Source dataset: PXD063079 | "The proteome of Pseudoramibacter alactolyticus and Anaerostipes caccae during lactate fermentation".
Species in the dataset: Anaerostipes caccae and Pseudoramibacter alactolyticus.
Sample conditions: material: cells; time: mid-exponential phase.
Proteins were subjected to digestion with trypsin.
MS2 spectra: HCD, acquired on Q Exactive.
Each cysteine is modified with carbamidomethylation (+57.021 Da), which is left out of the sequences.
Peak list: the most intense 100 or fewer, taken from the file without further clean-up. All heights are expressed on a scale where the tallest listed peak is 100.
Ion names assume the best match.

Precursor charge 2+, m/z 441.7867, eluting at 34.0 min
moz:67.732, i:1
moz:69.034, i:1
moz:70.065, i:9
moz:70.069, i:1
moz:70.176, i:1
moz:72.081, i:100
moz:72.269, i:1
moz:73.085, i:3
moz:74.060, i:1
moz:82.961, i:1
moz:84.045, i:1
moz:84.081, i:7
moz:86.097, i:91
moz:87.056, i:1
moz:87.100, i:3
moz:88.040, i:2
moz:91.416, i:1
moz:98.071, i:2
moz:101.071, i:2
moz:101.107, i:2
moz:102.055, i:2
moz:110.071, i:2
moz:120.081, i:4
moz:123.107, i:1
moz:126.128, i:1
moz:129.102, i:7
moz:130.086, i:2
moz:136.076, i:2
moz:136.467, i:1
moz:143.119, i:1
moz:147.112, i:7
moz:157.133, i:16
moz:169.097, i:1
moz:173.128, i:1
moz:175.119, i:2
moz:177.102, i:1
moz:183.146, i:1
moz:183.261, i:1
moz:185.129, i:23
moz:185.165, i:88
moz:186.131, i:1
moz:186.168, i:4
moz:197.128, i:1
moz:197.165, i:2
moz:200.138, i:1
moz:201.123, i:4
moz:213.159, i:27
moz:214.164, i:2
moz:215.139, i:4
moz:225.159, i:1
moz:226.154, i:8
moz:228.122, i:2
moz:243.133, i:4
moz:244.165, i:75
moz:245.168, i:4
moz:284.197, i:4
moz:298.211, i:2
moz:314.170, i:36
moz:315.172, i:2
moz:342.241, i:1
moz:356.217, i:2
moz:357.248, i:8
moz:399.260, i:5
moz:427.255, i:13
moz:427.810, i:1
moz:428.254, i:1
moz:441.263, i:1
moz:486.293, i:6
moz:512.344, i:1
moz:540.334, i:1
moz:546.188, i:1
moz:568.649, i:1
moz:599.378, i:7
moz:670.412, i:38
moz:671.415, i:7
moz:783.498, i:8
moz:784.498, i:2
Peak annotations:
147.112 y1 +K
244.165 y2 +P
357.248 y3 +I
486.293 y4 +E
599.378 y5 +L
670.412 y6 +A
783.498 y7 +L
213.159 b2 +VL
284.197 b3 +A
129.102 y1-H2O
130.086 y1-NH3
226.154 y2-H2O
185.165 a2
157.133 internal-LA-CO
185.129 internal-LA
215.139 internal-LE-CO
243.133 internal-LE
298.211 internal-LAL
314.170 internal-ALE
356.217 internal-LEI
427.255 internal-LALE
70.065 imm(P)
72.081 imm(V)
84.045 imm(E-H2O)
84.081 imm(K-NH3)
86.097 imm(L/I)
101.107 imm(K)
102.055 imm(E)
73.085 imm(V) isotope
87.100 imm(L/I) isotope
186.131 internal-LA isotope
186.168 a2 isotope
214.164 b2 isotope
245.168 y2 isotope
315.172 internal-ALE isotope
428.254 internal-LALE isotope
671.415 y6 isotope
784.498 y7 isotope
Peptide call: VLALEIPK
Chance of being right: 0.70
Neutral mass: 881.559 Da